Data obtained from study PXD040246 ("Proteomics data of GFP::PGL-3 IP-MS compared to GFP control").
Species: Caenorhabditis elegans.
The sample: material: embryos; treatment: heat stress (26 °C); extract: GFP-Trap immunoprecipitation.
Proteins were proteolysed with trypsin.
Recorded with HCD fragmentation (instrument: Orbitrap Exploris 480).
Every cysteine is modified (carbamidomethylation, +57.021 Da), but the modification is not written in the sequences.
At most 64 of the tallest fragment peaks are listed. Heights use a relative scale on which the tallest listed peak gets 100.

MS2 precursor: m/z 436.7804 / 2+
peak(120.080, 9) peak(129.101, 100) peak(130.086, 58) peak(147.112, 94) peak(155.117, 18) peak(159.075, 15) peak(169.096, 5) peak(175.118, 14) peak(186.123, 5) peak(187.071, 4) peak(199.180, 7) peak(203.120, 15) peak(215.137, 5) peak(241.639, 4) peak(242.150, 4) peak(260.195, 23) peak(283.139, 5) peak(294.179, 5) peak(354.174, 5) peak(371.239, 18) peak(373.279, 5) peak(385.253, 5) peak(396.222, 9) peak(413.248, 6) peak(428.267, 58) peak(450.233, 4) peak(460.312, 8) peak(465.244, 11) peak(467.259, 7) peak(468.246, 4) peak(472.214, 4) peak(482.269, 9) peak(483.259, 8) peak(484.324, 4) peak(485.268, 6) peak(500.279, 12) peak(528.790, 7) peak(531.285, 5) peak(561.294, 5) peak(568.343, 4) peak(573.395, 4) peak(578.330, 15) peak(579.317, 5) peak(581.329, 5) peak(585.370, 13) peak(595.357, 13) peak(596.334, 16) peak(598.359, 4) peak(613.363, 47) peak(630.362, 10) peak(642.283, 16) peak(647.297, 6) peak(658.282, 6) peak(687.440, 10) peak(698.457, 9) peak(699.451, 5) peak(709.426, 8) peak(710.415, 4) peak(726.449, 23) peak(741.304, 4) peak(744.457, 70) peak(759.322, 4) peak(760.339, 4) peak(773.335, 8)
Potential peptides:
* KGNLSLIK - 0.99
Precursor error: -3.3 ppm
Matched intensity: 68%
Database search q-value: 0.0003
Protein: Eukaryotic translation initiation factor 5B (iffb-1, G5EGT7)
Location: 213-220
Peak labels: y1-18 129.101, y1-17 130.086, y1 147.112, b2-17 169.096, b2 186.123, b5-18^2+ 241.639, y2 260.195, b3-17 283.139, y3 373.279, a4 385.253, b4-17 396.222, b4 413.248, parent-17^2+ 428.267, y4 460.312, b5-18 482.269, b5 500.279, y5 573.395, a6 585.370, b6-18 595.357, b6-17 596.334, b6 613.363, y6 687.440, a7 698.457, b7-17 709.426, b7 726.449, y7 744.457